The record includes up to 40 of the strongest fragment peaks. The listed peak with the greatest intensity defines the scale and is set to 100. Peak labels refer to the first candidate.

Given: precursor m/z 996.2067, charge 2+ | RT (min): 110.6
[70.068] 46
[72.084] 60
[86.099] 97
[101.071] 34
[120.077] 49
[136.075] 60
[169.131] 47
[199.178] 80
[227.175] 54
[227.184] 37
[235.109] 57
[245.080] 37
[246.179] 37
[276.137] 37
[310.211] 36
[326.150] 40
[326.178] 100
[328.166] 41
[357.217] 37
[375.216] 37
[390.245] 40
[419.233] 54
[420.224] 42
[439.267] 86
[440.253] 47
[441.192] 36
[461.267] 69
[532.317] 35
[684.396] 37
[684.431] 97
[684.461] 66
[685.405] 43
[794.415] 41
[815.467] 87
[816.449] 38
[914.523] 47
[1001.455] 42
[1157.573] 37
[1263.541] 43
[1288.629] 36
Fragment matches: none
Likeliest peptide: no confident match
Observed mass: 1990.399 Da

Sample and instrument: Experimental condition: organism: Lactobacillus reuteri; strain: ATCC 23272; material: cell pellet; time: 60 h growth; medium: MRS broth, anaerobic. Peptides were produced with trypsin as the protease. The instrument was TripleTOF 5600.